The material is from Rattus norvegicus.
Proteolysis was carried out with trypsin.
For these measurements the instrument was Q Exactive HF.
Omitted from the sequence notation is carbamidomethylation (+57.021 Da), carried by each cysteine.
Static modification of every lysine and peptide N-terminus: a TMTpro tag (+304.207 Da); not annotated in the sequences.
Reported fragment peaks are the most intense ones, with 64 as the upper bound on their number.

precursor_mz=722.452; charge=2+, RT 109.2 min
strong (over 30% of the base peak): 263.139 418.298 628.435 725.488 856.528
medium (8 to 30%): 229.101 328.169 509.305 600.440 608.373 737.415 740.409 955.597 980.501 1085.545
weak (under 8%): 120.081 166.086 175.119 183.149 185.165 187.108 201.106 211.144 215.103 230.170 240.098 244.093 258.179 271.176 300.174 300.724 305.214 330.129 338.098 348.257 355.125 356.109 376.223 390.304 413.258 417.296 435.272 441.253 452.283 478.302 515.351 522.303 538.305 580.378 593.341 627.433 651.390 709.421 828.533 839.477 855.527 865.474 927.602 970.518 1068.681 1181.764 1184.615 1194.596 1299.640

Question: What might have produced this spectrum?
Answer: LPIPMVILPF (99%)

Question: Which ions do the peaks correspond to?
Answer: imm. F 120.081 | y1 166.086 | PI-CO internal 183.149 | PM-CO internal 201.106 | PI internal 211.144 | PM internal 229.101 | y2 263.139 | intact tag 305.214 | PMV internal 328.169 | y3 376.223 | a1 390.304 | b1 418.298 | IPMV internal 441.253 | b2 515.351 | PIPMV internal 538.305 | a3 600.440 | b3 628.435 | PIPMVI internal 651.390 | b4 725.488 | a5 828.533 | b5 856.528 | a6 927.602 | b6 955.597 | b7 1068.681 | b8 1181.764

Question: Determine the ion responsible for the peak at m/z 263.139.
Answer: The peak at m/z 263.139 belongs to y2, i.e. the last 2 residues (PF), charge 1+.

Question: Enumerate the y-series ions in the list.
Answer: y1, y2 and y3.

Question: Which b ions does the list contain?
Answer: b1, b2, b3, b4, b5, b6, b7 and b8.